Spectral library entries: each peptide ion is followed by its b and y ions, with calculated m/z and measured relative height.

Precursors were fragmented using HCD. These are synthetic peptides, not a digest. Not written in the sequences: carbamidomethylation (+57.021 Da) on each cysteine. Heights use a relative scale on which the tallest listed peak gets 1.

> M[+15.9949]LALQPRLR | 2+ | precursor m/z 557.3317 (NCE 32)
- 175.119 <1.00> y1
- 261.127 <0.85> b2
- 271.182 <0.12> y4++
- 288.203 <0.21> y2
- 332.164 <0.80> b3
- 335.211 <0.15> y5++
- 391.753 <0.19> y6++
- 427.272 <0.50> y7++
- 444.304 <0.03> y3
- 445.248 <0.15> b4
- 483.814 <0.43> y8++
- 541.357 <0.97> y4
- 573.307 <0.08> b5
- 669.415 <0.38> y5
- 782.500 <0.32> y6
- 826.460 <0.07> b7
- 853.537 <0.53> y7
- 939.544 <0.14> b8
- 966.621 <0.06> y8

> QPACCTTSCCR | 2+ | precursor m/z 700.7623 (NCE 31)
- 297.156 <0.29> b3
- 552.688 <0.23> y8++
- 582.212 <0.63> y4
- 636.733 <0.28> y10++
- 683.260 <0.87> y5
- 784.308 <1.00> y6
- 944.338 <0.71> y7
- 1104.369 <0.20> y8
- 1175.406 <0.48> y9

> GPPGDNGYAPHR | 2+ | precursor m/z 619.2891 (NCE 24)
- 155.081 <0.38> b2
- 175.119 <0.07> y1
- 252.134 <0.04> b3
- 309.156 <0.02> b4
- 312.178 <0.01> y2
- 409.231 <0.19> y3
- 424.183 <0.08> b5
- 480.268 <0.10> y4
- 538.226 <0.03> b6
- 542.252 <0.26> y10++
- 590.778 <0.18> y11++
- 595.247 <0.02> b7
- 643.331 <0.03> y5
- 700.353 <0.10> y6
- 758.310 <0.03> b8
- 814.395 <0.16> y7
- 829.348 <0.08> b9
- 926.400 <0.01> b10
- 929.422 <0.07> y8
- 986.444 <0.13> y9
- 1063.459 <0.06> b11
- 1083.497 <1.00> y10

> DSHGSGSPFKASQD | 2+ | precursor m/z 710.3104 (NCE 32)
- 134.045 <0.10> y1
- 203.066 <0.03> b2
- 262.103 <0.47> y2
- 340.125 <0.86> b3
- 349.135 <0.29> y3
- 363.146 <0.07> b8++
- 397.147 <0.55> b4
- 420.173 <0.16> y4
- 484.179 <0.31> b5
- 500.728 <0.02> b10++
- 536.246 <0.32> b11++
- 541.200 <0.23> b6
- 548.267 <0.58> y5
- 579.762 <0.18> b12++
- 609.281 <1.00> y12++
- 628.232 <0.79> b7
- 643.792 <0.25> b13++
- 652.797 <0.28> y13++
- 695.336 <0.08> y6
- 725.285 <0.05> b8
- 792.389 <0.68> y7
- 872.353 <0.58> b9
- 879.421 <0.11> y8
- 936.442 <0.19> y9
- 1000.448 <0.21> b10
- 1023.474 <0.22> y10
- 1071.485 <0.08> b11
- 1080.496 <0.62> y11
- 1158.517 <0.09> b12

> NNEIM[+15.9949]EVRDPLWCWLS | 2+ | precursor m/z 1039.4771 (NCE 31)
- 219.134 <0.09> y2
- 229.093 <0.52> b2
- 358.136 <0.92> b3
- 405.213 <0.27> y3
- 565.244 <0.41> y4
- 607.777 <0.07> b10++
- 664.319 <0.35> b11++
- 747.298 <0.08> b6
- 757.359 <0.52> b12++
- 837.374 <0.85> b13++
- 961.460 <0.17> y7
- 986.956 <0.07> b15++
- 1002.467 <0.27> b8
- 1117.494 <0.72> b9
- 1232.588 <0.44> y9
- 1327.631 <1.00> b11
- 1331.656 <0.07> y10
- 1460.699 <0.07> y11
- 1513.710 <0.67> b12

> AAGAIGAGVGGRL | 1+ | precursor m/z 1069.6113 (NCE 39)
- 143.081 <0.10> b2
- 200.103 <0.79> b3
- 271.140 <1.00> b4
- 288.203 <0.07> y2
- 345.224 <0.05> y3
- 384.224 <0.12> b5
- 402.246 <0.09> y4
- 441.246 <0.15> b6
- 501.314 <0.05> y5
- 512.283 <0.10> b7
- 558.336 <0.08> y6
- 569.304 <0.14> b8
- 629.373 <0.06> y7
- 668.373 <0.06> b9
- 686.394 <0.13> y8
- 799.478 <0.05> y9
- 870.516 <0.06> y10
- 927.537 <0.04> y11
- 938.517 <0.14> b12

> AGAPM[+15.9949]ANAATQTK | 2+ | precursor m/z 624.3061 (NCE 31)
- 129.066 <0.02> b2
- 147.113 <0.02> y1
- 200.103 <0.02> b3
- 248.160 <0.03> y2
- 376.219 <0.01> y3
- 476.232 <0.01> y9++
- 477.267 <0.03> y4
- 524.758 <1.00> y10++
- 548.304 <0.03> y5
- 560.277 <0.08> y11++
- 619.341 <0.03> y6
- 733.384 <0.04> y7
- 804.421 <0.07> y8
- 951.456 <0.03> y9
- 1048.509 <0.05> y10

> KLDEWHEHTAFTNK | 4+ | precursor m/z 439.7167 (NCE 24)
- 147.113 <0.11> y1
- 242.186 <0.02> b2
- 255.140 <0.09> y4++
- 261.156 <0.12> y2
- 290.658 <0.03> y5++
- 336.671 <0.01> b5++
- 341.182 <0.14> y6++
- 357.213 <0.06> b3
- 359.170 <0.05> b8+++
- 362.177 <0.05> y9+++
- 362.203 <0.27> y3
- 392.853 <0.22> b9+++
- 416.532 <0.09> b10+++
- 424.204 <0.18> y10+++
- 465.554 <0.02> b11+++
- 467.218 <0.05> y11+++
- 469.722 <0.02> b7++
- 474.233 <0.10> y8++
- 486.256 <0.09> b4
- 499.237 <0.02> b12+++
- 505.560 <0.23> y12+++
- 509.272 <1.00> y4
- 537.251 <0.33> b13+++
- 538.251 <0.43> b8++
- 542.762 <0.29> y9++
- 543.255 <0.50> y13+++
- 580.309 <0.29> y5
- 588.775 <0.10> b9++
- 624.294 <0.16> b10++
- 635.802 <0.07> y10++
- 672.335 <0.02> b5
- 681.357 <0.09> y6
- 697.828 <0.09> b11++
- 700.323 <0.07> y11++
- 748.352 <0.05> b12++
- 757.837 <0.13> y12++
- 809.394 <0.02> b6
- 938.437 <0.06> b7